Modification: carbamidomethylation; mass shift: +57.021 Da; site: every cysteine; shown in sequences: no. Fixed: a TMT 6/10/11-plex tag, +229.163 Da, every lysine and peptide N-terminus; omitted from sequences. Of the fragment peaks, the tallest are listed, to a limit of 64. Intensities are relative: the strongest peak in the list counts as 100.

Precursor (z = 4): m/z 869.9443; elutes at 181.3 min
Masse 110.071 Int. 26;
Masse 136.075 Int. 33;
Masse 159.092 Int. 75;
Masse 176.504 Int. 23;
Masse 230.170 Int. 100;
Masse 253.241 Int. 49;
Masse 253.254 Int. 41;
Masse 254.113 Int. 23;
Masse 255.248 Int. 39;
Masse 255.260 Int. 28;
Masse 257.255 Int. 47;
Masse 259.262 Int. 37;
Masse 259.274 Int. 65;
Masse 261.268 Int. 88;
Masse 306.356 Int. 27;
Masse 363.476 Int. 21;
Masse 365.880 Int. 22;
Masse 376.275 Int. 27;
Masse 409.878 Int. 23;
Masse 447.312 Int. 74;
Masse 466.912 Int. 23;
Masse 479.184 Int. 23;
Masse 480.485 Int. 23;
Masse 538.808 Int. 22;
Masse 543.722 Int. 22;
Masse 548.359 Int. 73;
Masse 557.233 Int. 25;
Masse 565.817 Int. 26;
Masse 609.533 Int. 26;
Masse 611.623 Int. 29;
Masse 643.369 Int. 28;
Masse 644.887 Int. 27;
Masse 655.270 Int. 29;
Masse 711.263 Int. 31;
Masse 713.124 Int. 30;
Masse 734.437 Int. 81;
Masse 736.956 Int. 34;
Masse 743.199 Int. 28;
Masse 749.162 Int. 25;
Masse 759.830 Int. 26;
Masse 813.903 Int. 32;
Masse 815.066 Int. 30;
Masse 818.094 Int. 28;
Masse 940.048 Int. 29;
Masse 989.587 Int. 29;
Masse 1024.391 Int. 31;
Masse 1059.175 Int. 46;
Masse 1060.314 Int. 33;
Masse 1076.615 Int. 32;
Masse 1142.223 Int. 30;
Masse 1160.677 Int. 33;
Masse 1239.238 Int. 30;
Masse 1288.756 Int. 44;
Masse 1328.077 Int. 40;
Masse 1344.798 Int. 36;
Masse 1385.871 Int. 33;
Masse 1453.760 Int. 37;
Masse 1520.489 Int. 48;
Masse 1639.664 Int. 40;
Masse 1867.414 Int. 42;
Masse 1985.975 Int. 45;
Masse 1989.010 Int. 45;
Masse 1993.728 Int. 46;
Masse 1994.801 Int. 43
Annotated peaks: 136.075 = imm(Y); 159.092 = imm(W); 230.170 = whole tag; 376.275 = y1; 447.312 = y2; 538.808 = b5(2+); 548.359 = y3; 644.887 = b7(2+); 734.437 = y4; 1076.615 = b5; 1288.756 = b7; 1989.010 = b13-NH3
Peptide candidates:
1. NYKPDIVWADMVDDMGPSSYWTAK, 90%
Molecular formula: C150[13C]12H241N32[15N]3O45S2 | Theoretical neutral mass: 3475.7401 Da | Error: +2.3 ppm | Matched intensity: 27% | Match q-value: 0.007 | From protein: alpha-L-fucosidase (MGAL_10B090595, A0A8B6FU21) | Residues: 97-120 | Measured neutral mass: 3475.748 Da | Specificity: one end was not made by the enzyme | Order not fixed by the main ion series: N1-D5, I6-V7, W8-Y20

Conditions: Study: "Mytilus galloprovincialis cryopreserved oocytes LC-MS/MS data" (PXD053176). Sample organism: Mytilus galloprovincialis. The sample: material: oocytes; multiplexed conditions: seawater control, DMSO 1.5 M, ethylene glycol 1.5 M, each cryoprotectant with flash freezing or monitored slow freezing; fraction: 6. The proteins were cleaved with trypsin. Analysis was carried out on LTQ Orbitrap Elite.